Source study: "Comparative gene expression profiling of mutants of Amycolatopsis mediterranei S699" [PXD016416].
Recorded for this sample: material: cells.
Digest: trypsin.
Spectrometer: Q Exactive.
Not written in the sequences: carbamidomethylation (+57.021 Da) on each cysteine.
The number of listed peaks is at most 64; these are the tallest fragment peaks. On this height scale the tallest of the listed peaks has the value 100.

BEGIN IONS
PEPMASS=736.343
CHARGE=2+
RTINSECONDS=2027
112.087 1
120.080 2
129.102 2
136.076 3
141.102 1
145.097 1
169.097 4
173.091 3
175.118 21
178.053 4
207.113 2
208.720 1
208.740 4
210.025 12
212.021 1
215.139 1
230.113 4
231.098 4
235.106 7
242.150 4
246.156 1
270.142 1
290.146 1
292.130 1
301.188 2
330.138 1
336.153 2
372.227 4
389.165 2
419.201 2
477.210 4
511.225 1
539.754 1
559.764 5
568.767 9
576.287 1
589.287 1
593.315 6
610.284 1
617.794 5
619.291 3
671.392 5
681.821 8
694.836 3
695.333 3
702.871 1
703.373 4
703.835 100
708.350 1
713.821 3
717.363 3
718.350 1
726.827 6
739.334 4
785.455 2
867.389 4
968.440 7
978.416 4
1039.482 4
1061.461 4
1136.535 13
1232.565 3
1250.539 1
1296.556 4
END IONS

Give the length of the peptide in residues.
13 residues.

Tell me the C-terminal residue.
It is arginine (R).

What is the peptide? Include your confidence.
YATPATQSYNEAR, 0.99

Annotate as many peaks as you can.
- 112.087: R-NH3 immonium
- 136.076: Y immonium
- 175.118: y1
- 207.113: a2
- 235.106: b2
- 246.156: y2
- 270.142: int(ATP)
- 336.153: b3
- 559.764: y10-H2O^2+
- 568.767: y10^2+
- 610.284: y11-H2O^2+
- 619.291: y11^2+
- 739.334: y6
- 867.389: y7
- 968.440: y8
- 1039.482: y9
- 1136.535: y10

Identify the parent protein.
Transglutaminase/protease (RAM_47245, A0A9R0P7Z2), residues 15 to 27.

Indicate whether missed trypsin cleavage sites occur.
No site was missed.